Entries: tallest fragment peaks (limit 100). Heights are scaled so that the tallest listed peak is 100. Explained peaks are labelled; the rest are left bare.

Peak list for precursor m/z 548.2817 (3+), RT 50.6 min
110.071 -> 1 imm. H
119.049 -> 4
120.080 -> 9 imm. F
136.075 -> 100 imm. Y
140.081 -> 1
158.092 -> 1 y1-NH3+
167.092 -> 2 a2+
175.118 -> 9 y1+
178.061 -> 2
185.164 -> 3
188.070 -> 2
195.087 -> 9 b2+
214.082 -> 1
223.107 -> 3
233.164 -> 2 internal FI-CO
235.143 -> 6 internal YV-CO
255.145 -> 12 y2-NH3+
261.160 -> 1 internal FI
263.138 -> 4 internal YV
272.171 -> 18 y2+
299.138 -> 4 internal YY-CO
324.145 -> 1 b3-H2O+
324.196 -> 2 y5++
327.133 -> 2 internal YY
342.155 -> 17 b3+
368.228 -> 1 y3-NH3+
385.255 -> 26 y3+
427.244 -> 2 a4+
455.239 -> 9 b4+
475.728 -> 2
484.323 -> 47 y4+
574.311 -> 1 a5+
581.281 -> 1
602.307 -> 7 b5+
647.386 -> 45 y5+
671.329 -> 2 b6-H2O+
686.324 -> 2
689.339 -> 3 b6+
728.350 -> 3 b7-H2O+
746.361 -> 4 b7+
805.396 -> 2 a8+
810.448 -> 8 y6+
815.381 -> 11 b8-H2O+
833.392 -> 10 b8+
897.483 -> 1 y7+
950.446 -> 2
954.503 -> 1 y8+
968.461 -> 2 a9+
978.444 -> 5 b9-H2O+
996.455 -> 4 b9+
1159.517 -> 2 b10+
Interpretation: GHFIFSGSYYVIPR - very strong
Mods: none
Monoisotopic mass: 1641.8304 Da
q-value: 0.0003
From protein: (rape) hypothetical protein (BnaC09g14950D, A0A078GZH0)
Protein's organism: Brassica napus

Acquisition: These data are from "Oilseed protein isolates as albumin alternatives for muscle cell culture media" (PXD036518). Recorded for this sample: organism: Brassica napus; material: rapeseed protein isolate; extract: alkaline extraction, acid precipitation, soluble at pH 7.2, ultrafiltration 3 kDa. Protease for the digest: trypsin. Instrument = Orbitrap Exploris 480; fragmentation = HCD.